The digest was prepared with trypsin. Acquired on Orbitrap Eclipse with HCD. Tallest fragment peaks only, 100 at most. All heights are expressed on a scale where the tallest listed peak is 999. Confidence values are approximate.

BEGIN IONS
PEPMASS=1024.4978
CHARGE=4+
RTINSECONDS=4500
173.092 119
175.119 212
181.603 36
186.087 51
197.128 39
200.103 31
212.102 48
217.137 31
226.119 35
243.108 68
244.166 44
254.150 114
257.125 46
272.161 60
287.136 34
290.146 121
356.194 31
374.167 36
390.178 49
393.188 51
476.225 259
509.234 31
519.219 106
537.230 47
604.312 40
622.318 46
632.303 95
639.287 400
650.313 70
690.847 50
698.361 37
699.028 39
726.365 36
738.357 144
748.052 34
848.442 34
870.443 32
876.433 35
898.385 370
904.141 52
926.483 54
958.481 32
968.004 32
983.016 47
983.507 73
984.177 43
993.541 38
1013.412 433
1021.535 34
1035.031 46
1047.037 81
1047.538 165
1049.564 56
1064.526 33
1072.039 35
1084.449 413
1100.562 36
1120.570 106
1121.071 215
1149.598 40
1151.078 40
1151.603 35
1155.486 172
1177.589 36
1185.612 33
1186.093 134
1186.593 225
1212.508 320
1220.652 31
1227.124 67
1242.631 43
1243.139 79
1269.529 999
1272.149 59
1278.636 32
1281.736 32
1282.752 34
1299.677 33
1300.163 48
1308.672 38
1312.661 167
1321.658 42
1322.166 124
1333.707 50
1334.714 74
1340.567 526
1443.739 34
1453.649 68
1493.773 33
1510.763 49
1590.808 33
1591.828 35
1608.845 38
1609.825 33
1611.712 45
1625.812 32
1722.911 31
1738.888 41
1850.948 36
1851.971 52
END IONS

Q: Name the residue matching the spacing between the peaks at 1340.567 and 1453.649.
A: The observed gap, 113.082, agrees with the residue mass of leucine or isoleucine (L/I), 113.084.

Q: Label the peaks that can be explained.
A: 175.119 = y1 +R, 290.146 = y2 +D, 476.225 = y3 +W, 639.287 = y4 +Y, 738.357 = y5 +V, 898.385 = y6 +C(cam), 1013.412 = y7 +D, 1084.449 = y8 +A, 1155.486 = y9 +A, 1212.508 = y10 +G, 1269.529 = y11 +G, 1340.567 = y12 +A, 1453.649 = y13 +L, 1611.712 = y15 +GT, 173.092 = b2 +AT, 287.136 = b4 +GG, 374.167 = b5 +S, 537.230 = b6 +Y, 650.313 = b7 +I, 1608.845 = b16, 983.016 = b19(2+) +EIN, 1047.037 = b20(2+) +Q, 698.361 = b20(3+), 1120.570 = b21(2+) +F, 1186.093 = b22(2+) +M, 1242.631 = b23(2+) +L, 1321.658 = b25(2+) +GT, 212.102 = b3-H2O, 519.219 = b6-H2O, 632.303 = b7-H2O, 1177.589 = b22-NH3(2+), 1312.661 = b25-H2O(2+), 509.234 = a6, 622.318 = a7, 186.087 = AGG internal, 200.103 = GAA internal, 243.108 = NQ internal, 254.150 = LGT-H2O internal, 257.125 = AGGA internal, 272.161 = LGT internal, 356.194 = INQ internal, 390.178 = NQF internal, 1047.538 = b20(2+)+i, 1121.071 = b21(2+)+i, 1186.593 = b22(2+)+i, 1243.139 = b23(2+)+i, 1322.166 = b25(2+)+i

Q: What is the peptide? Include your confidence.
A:
#1 ATGGSYIGSQSMKKIVEINQFMLGTLAGGAADC(cam)VYWDR (0.99)

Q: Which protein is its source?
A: Proteasome subunit beta (Prosbeta5, Q9NHX7), residues 93 to 130.

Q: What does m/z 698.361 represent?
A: The peak at m/z 698.361 belongs to b20(3+), i.e. the first 20 residues (ATGGSYIGSQSMKKIVEINQ), charge 3+.